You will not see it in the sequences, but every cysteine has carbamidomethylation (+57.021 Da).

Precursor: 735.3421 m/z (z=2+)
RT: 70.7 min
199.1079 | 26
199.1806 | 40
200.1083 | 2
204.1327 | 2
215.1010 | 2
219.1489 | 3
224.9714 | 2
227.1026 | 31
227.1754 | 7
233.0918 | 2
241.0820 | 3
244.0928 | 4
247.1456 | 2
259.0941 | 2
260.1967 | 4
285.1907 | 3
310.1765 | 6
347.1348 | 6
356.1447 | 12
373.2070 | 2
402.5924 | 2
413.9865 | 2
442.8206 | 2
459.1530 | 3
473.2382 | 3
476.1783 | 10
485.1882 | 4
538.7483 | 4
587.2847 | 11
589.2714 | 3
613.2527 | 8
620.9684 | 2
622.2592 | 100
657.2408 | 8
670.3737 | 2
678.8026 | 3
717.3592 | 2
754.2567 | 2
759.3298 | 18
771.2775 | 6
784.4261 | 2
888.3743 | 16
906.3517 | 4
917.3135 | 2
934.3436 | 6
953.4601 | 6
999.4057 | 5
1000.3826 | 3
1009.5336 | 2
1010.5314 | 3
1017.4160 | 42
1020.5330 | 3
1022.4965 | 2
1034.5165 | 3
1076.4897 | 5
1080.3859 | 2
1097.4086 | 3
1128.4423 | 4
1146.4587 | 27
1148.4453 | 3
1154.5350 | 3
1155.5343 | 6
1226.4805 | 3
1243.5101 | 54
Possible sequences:
* IIPEEEGDNYYK: high
PTMs: none
Calculated mass: 1468.6722 Da
Precursor error: -1.7 ppm
Share of listed intensity explained: 77%
Bonds covered: 9 of 11
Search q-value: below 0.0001
Protein: Adhesion B (yfeA, O66870)
Taxon: Aquifex aeolicus
Neutral mass: 1468.670 Da
Peak assignments: 199.11: int. PE-CO; 199.18: a2; 227.10: int. PE; 227.18: b2; 241.08: int. EE-H2O; 259.09: int. EE; 310.18: y2; 356.14: int. PEE; 473.24: y3; 485.19: int. PEEE; 587.28: y4; 613.25: y10-H2O^2; 622.26: y10^2; 657.24: int. PEEEGD; 678.80: y11^2; 759.33: y6; 888.37: y7; 999.41: y8-H2O; 1000.38: y8-NH3; 1017.42: y8; 1128.44: y9-H2O; 1146.46: y9; 1226.48: y10-NH3; 1243.51: y10

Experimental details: Species of origin: Aquifex aeolicus. Recorded for this sample: strain: VF5; material: cells; medium: SME mineral medium with thiosulfate under H2/CO2; time: late exponential phase; extract: total protein extract (5% SDS), S-Trap digestion. The digestion used trypsin. Instrument = Q Exactive; fragmentation = HCD.